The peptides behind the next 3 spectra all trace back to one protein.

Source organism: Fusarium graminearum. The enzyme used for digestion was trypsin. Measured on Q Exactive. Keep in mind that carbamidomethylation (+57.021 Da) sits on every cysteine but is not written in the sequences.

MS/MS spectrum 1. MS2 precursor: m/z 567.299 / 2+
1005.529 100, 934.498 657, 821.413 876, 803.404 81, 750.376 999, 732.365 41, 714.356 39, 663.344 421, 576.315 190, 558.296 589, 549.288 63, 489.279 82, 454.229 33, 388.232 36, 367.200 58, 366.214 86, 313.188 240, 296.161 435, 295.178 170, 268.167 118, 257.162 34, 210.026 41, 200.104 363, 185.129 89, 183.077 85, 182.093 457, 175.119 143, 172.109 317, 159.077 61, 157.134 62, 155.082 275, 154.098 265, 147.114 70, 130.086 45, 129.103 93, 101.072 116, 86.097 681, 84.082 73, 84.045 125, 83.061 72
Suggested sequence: QALASSSTNVR 99%
Ions assigned: 84.045 Q-NH3 immonium, 86.097 L/I immonium, 101.072 a1, 157.134 internal AL-CO, 159.077 internal AS, 172.109 a2, 175.119 y1, 182.093 b2-H2O, 183.077 b2-NH3, 185.129 internal AL, 200.104 b2, 257.162 y2-NH3, 295.178 b3-H2O, 296.161 b3-NH3, 313.188 b3, 366.214 b4-H2O, 367.200 b4-NH3, 388.232 y3, 454.229 b5-NH3, 489.279 y4, 558.296 b6, 576.315 y5, 663.344 y6, 732.365 y7-H2O, 750.376 y7, 803.404 y8-H2O, 821.413 y8, 934.498 y9, 1005.529 y10

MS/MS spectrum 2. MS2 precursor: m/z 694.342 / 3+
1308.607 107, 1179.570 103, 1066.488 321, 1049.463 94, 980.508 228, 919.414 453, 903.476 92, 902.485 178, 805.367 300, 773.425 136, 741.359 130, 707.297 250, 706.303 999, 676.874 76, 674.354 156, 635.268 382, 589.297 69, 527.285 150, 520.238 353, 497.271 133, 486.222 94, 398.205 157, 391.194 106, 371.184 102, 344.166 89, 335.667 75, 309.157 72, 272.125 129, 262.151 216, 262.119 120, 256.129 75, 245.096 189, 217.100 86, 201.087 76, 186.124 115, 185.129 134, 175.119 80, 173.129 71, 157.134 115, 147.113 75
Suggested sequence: LAAEAAFVELFNVADEESR 99%
Ions assigned: 157.134 a2, 175.119 y1, 185.129 b2, 201.087 internal AE, 262.119 internal FN, 262.151 y2, 272.125 internal AAE, 391.194 y3, 520.238 y4, 527.285 b6, 635.268 y5, 674.354 b7, 706.303 y6, 773.425 b8, 805.367 y7, 919.414 y8, 1049.463 y9-NH3, 1066.488 y9, 1179.570 y10, 1308.607 y11

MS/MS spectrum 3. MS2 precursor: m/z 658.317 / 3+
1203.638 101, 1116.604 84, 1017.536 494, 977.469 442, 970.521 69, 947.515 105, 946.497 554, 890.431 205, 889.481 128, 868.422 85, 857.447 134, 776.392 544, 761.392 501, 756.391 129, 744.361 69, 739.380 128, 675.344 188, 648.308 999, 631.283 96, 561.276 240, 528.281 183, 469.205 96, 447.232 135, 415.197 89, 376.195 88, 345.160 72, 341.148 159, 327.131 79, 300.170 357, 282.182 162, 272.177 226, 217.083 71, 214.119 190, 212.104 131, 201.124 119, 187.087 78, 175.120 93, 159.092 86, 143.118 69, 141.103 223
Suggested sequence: IWLDPNEQSEISNANSR 99%
Ions assigned: 159.092 W immonium, 175.120 y1, 201.124 internal IS, 212.104 internal PN, 217.083 internal SE, 272.177 a2, 300.170 b2, 327.131 internal DPN, 341.148 internal PNE, 376.195 y3, 415.197 internal WLD, 447.232 y4, 469.205 internal PNEQ, 528.281 b4, 561.276 y5, 631.283 y6-NH3, 648.308 y6, 739.380 b6, 744.361 y7-NH3, 761.392 y7, 868.422 b7, 890.431 y8, 977.469 y9
Probably mixed in: VNMITPYYVSK, 2+, precursor 657.84. Ions: 214.119 b2, 345.160 b3, 756.391 y6, 857.447 y7, 970.521 y8

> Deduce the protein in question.
Ribosomal protein L19 (FUG_LOCUS179150, A0A4V6J709, Gibberella zeae).